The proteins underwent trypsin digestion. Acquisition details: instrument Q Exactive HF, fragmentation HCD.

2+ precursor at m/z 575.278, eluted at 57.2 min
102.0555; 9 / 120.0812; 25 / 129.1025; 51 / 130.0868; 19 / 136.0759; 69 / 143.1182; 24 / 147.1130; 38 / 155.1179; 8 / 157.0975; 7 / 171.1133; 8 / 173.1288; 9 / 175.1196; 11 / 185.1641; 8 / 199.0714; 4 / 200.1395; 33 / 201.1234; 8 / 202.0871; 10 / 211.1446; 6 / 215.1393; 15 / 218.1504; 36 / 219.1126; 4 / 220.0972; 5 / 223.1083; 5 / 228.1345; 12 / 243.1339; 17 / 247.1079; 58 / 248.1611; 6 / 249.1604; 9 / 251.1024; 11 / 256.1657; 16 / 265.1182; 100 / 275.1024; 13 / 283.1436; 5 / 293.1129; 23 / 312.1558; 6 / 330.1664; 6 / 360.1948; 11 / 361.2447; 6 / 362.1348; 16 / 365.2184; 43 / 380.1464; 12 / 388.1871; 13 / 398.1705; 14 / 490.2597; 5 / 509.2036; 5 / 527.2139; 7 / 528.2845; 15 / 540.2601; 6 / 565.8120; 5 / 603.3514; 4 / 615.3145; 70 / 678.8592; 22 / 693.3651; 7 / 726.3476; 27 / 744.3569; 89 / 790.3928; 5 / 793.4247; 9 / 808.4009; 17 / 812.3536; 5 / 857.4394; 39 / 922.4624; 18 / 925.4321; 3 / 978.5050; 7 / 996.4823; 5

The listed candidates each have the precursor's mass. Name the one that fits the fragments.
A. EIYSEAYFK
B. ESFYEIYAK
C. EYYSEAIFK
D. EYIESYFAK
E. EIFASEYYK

Candidate D, EYIESYFAK. Compare the matched b and y ions: 4 for A, 3 for B, 3 for C, 8 for D and 2 for E.

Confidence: near certain, 99%
What each peak is: 102.0555: a1; 120.0812: F immonium; 129.1025: y1-H2O; 130.0868: y1-NH3; 136.0759: Y immonium; 147.1130: y1; 200.1395: y2-H2O; 201.1234: y2-NH3; 215.1393: IE-CO internal; 218.1504: y2; 219.1126: FA internal; 223.1083: SY-CO internal; 243.1339: IE internal; 251.1024: SY internal; 265.1182: a2; 275.1024: b2-H2O; 293.1129: b2; 312.1558: IES-H2O internal; 330.1664: IES internal; 362.1348: ESY-H2O internal; 365.2184: y3; 380.1464: ESY internal; 388.1871: b3-H2O; 398.1705: SYF internal; 527.2139: ESYF internal; 528.2845: y4; 615.3145: y5; 726.3476: y6-H2O; 744.3569: y6; 857.4394: y7